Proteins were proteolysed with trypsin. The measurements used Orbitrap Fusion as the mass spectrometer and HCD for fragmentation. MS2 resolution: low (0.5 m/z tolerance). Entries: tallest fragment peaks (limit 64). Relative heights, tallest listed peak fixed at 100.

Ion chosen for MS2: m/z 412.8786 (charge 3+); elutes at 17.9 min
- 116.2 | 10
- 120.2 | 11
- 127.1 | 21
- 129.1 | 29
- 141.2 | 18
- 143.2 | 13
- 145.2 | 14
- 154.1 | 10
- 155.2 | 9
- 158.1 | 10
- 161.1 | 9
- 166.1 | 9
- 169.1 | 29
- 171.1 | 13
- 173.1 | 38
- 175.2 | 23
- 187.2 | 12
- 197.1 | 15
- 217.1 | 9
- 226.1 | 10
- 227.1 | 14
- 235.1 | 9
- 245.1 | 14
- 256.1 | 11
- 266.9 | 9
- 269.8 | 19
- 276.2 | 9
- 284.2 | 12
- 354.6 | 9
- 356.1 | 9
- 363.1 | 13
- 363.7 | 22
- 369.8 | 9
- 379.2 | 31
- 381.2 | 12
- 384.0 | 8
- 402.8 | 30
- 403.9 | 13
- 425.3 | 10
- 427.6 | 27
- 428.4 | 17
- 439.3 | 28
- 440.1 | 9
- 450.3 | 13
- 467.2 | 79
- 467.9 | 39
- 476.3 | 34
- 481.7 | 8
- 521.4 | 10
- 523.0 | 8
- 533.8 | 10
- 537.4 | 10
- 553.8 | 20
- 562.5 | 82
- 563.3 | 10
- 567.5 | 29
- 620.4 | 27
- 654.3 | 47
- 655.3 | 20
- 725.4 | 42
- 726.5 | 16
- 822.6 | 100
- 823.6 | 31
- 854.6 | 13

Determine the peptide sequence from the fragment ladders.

The precursor ion at m/z 412.8786 carries charge 3+, so its neutral mass is 1235.614 Da.

y series from the C-terminal end, starting value H2O + H+ (19.018):
y1 175.2: +156.2 = R
y2 276.2: +101.0 = T
y3 439.3: +163.1 = Y
y4 567.5: +128.2 = K/Q
y5 654.3: +86.8 = S
y6 725.4: +71.1 = A
y7 822.6: +97.2 = P
From the last y ion to the whole peptide (MH+): 414.0 = an unassigned stretch

Partial sequence: [gap 414.0]PAS(K/Q)YTR.

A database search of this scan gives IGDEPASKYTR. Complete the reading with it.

Gap 414.0 -> IGDE (414.175)
Whole peptide: calculated 1235.615 Da, measured 1235.614.

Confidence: 99%
Fragment ions: 143.2 a2 | 171.1 b2 | 175.2 y1 | 276.2 y2 | 439.3 y3 | 440.1 y3+i | 476.3 y8²⁺ | 533.8 y9²⁺ | 562.5 y10²⁺ | 567.5 y4 | 654.3 y5 | 655.3 y5+i | 725.4 y6 | 726.5 y6+i | 822.6 y7 | 823.6 y7+i